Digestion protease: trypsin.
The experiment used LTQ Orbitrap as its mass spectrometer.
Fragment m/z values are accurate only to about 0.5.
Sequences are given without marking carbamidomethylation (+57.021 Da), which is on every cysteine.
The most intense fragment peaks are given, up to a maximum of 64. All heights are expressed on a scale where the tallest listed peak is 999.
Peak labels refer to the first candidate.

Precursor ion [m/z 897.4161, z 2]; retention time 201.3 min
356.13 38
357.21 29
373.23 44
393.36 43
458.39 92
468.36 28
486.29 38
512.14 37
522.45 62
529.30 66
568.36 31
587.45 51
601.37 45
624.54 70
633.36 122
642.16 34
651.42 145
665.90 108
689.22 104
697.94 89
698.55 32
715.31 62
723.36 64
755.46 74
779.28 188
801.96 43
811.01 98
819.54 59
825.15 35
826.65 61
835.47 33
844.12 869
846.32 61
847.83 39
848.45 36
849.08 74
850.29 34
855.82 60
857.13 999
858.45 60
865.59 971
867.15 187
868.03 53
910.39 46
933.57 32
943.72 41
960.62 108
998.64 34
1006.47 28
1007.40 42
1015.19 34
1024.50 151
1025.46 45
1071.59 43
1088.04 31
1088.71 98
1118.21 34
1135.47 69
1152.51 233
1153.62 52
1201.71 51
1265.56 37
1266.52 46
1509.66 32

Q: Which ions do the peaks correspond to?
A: 393.36 = y3 | 522.45 = y4 | 651.42 = y5 | 779.28 = y6 | 910.39 = y7 | 1024.50 = y8 | 1152.51 = y9 | 1265.56 = y10 | 697.94 = y11(2+) | 1509.66 = y12 | 755.46 = y12(2+) | 819.54 = y13(2+) | 529.30 = b4 | 1006.47 = y8-18 | 1007.40 = y8-17 | 1135.47 = y9-17 | 512.14 = b4-17 | 633.36 = y5-18 or y10(2+) | 1025.46 = y8 13C | 1153.62 = y9 13C

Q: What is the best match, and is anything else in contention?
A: [Carbamyl]-LQDEIQNMKEEM[Oxidation]AR, probability 85%

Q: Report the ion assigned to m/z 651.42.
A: The peak at m/z 651.42 belongs to y5, i.e. the last 5 residues (EEMAR), charge 1+.